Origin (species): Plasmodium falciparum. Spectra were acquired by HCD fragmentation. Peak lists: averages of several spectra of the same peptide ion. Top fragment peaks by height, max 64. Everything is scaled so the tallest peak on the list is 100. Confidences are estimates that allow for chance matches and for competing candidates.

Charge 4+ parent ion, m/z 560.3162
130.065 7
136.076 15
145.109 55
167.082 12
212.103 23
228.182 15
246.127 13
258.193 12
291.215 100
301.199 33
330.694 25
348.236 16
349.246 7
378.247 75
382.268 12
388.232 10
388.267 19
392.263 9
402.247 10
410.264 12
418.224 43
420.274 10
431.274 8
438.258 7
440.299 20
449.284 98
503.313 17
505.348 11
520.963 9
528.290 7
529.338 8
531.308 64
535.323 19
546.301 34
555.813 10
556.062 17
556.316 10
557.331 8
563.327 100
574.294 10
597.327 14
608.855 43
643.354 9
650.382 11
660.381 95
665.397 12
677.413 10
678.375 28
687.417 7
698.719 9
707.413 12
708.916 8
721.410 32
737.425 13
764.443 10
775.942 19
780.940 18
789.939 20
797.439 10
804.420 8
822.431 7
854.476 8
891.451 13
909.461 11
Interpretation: [+144.1021]-IC[+57.0215]LFSGSIFK[+144.1021]HPNASK[+144.1021] 99%
Modified residues: an iTRAQ 4-plex tag on the N-terminus, carbamidomethylation on C2, an iTRAQ 4-plex tag on K10 and an iTRAQ 4-plex tag on K16; Calculated mass: 2237.2356 Da; Explained intensity: 79%; From protein: DNA/RNA-binding protein ALBA4 (ALBA4, A0A5K1K8Y8); Residues the ladder does not order: none
Interpreted peaks: cleaved tag 145.109 | internal PN 212.103 | b1 258.193 | y1 291.215 | y5(2+) 330.694 | y2 378.247 | internal K[+144.1021]H-CO 382.268 | internal K[+144.1021]H 410.264 | b2 418.224 | internal FK[+144.1021] 420.274 | y3-H2O 431.274 | y3 449.284 | a3 503.313 | y12(3+) 520.963 | b3 531.308 | y7(2+) 535.323 | y4-NH3 546.301 | p-H2O(4+) 555.813 | p-NH3(4+) 556.062 | p-NH3(4+) M+1 556.316 | internal FK[+144.1021]H 557.331 | y4 563.327 | b13(3+) 597.327 | y8(2+) 608.855 | y5-NH3 643.354 | a4 650.382 | y5 660.381 | y9(2+) 665.397 | b4 678.375 | y10(2+) 708.916 | b10(2+) 721.410 | y11(2+) 737.425 | y12(2+) 780.940 | b11(2+) 789.939 | y6 797.439 | b6-H2O 804.420 | b6 822.431 | y13(2+) 854.476 | b7-H2O 891.451 | b7 909.461